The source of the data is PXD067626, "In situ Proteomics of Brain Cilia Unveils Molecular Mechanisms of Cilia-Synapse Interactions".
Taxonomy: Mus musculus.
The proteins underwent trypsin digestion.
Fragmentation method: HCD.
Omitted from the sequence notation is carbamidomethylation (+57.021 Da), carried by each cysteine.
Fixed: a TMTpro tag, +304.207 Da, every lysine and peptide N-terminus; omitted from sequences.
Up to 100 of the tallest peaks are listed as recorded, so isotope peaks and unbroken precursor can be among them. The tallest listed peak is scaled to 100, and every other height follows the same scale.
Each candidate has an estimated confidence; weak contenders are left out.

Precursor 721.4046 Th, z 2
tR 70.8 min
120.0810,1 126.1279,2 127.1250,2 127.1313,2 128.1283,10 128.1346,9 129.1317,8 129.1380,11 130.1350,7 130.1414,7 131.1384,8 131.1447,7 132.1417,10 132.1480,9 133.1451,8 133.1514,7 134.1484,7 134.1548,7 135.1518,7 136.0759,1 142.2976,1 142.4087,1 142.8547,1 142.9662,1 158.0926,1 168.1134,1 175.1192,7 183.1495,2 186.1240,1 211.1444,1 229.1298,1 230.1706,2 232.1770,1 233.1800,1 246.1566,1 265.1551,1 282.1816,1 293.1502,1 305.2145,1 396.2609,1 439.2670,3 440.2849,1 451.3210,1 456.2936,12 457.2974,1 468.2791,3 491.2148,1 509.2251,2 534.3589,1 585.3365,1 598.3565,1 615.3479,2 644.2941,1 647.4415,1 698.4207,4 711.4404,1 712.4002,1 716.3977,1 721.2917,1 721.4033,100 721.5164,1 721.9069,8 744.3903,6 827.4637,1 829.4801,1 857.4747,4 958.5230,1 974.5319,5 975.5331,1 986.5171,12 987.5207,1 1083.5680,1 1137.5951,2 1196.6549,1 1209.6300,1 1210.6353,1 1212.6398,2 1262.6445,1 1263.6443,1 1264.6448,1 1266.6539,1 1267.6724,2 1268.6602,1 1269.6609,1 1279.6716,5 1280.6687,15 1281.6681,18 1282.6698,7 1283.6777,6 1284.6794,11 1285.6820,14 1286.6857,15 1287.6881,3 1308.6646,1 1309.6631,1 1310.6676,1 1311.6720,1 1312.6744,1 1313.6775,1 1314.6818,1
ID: YFELEPLAR (0.99)
Chemical formula: C62[13C]7H105N13[15N]2O18; Monoisotopic mass: 1440.7938 Da; Error: +0.6 ppm; Intensity explained: 70%; Cleavages seen: 8 of 8; From protein: ADP-ribosylation factor-like protein 15 (Arl15, Q8BGR6); Taxon: Mus musculus; Precursor neutral mass: 1440.795 Da; Order taken from the database: none
Labelled peaks: 120.08: imm F; 126.13: reporter ion; 127.13: reporter ion; 127.13: reporter ion; 128.13: reporter ion; 128.13: reporter ion; 129.13: reporter ion; 129.14: reporter ion; 130.14: reporter ion; 130.14: reporter ion; 131.14: reporter ion; 131.14: reporter ion; 132.14: reporter ion; 132.15: reporter ion; 133.15: reporter ion; 133.15: reporter ion; 134.15: reporter ion; 134.15: reporter ion; 135.15: reporter ion; 136.08: imm Y; 158.09: y1-NH3; 175.12: y1; 229.13: y2-NH3; 246.16: y2; 282.18: int. PLA; 305.21: intact tag; 439.27: y4-NH3; 440.28: a1; 456.29: y4; 457.30: y4+i; 468.28: b1; 585.34: y5; 615.35: b2; 698.42: y6; 712.40: parent-H2O^2; 716.40: a3; 721.40: parent^2; 721.91: parent^2+i; 744.39: b3; 827.46: y7; 829.48: a4; 857.47: b4; 958.52: a5; 974.53: y8; 975.53: y8+i; 986.52: b5; 987.52: b5+i; 1083.57: b6; 1196.65: b7